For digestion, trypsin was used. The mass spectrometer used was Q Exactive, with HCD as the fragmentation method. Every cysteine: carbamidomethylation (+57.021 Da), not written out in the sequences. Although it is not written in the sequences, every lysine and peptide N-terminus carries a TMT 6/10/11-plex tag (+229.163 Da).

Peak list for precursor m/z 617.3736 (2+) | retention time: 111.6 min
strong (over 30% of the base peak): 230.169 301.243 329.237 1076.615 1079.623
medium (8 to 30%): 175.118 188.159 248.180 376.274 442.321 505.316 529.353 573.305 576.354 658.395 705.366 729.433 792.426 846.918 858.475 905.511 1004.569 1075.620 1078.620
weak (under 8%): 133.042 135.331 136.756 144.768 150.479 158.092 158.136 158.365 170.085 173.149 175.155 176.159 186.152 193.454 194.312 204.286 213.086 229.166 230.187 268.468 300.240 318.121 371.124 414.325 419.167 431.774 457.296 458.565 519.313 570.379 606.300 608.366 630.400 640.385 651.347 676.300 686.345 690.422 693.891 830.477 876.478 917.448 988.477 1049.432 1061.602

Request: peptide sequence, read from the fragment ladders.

At charge 2+, a precursor m/z of 617.3736 gives a neutral mass of 1232.733 Da.

In the y series, reading runs from the C-terminus and begins at water plus a proton (19.018):
y1 376.274: +357.256 = K(+229.16)
y2 505.316: +129.042 = E
y3 576.354: +71.038 = A
y5 792.426: +216.072 = a gap (could be D + T, or E + S, in either order)
y6 905.511: +113.085 = L/I
End of the y ladder to MH+: 328.23 = V with the terminal +229.16

b ladder from the N-terminus, baseline proton = 1.007:
b1 329.237: +328.230 = V with the terminal +229.16
b2 442.321: +113.084 = L/I
b3 529.353: +87.032 = S
b4 658.395: +129.042 = E
b5 729.433: +71.038 = A
b6 858.475: +129.042 = E
Last b ion to MH+ minus water: 357.25 = K(+229.16)

The assignment is VISEAEK, and calculation gives its mass as 1232.738 Da. Note that the steps do not separate L from I.

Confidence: confident, 99%
Peaks accounted for:
- 230.169: intact tag
- 301.243: a1
- 329.237: b1
- 376.274: y1
- 414.325: a2
- 442.321: b2
- 505.316: y2
- 529.353: b3
- 576.354: y3
- 608.366: precursor-18^2
- 630.400: a4
- 640.385: b4-18
- 658.395: b4
- 729.433: b5
- 792.426: y5
- 830.477: a6
- 858.475: b6
- 905.511: y6